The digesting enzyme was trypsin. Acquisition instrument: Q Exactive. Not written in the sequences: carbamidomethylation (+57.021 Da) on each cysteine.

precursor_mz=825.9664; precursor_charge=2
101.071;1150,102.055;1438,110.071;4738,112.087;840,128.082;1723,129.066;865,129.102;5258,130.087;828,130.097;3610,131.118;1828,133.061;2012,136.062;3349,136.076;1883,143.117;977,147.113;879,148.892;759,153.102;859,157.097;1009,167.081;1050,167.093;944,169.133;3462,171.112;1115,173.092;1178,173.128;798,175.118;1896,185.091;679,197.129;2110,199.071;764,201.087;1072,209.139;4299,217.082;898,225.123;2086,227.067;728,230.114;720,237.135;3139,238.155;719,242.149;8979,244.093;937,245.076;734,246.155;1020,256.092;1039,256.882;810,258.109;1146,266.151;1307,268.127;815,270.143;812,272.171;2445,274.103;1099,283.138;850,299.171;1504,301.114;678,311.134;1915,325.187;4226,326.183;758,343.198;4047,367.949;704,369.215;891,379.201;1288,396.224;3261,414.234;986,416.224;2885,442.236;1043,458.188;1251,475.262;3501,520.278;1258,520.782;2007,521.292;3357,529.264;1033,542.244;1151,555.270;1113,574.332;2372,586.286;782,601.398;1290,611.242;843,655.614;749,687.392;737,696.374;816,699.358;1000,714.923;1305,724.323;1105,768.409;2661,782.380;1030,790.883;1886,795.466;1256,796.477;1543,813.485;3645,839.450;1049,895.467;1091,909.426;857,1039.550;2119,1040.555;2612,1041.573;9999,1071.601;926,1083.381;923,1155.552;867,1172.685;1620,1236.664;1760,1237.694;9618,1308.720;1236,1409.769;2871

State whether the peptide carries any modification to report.
No modification to report.

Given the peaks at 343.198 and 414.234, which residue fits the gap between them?
Observed 71.036, residue mass 71.037, matched to alanine (A).

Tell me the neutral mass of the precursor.
With 1.00728 as the proton mass, (m/z − 1.00728) × 2 = 1649.918 Da.

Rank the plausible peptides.
LQTAPVPMPDLKNVK (99%)

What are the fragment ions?
- Imm-Q, 101.071
- y1-H2O, 129.102
- y1-NH3, 130.087
- y1, 147.113
- b2-NH3, 225.123
- b2, 242.149
- internal-TAP, 270.143
- b3-H2O, 325.187
- b3, 343.198
- internal-TAPV, 369.215
- b4-H2O, 396.224
- b4, 414.234
- y9^2+, 521.292
- y5, 601.398
- y7-H2O, 795.466
- y7, 813.485
- y9, 1041.573
- y11, 1237.694
- y12, 1308.720
- y13, 1409.769

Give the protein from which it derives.
Microtubule-associated protein tau (MAPT, P10636), residues 560 to 574.

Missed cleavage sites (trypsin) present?
The enzyme failed to cut after K12, giving a count of 1.

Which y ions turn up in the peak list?
y1, y5, y7, y9, y11, y12 and y13.

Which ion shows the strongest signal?
m/z 1041.573 = y9; the last 9 residues (PMPDLKNVK), charge 1+.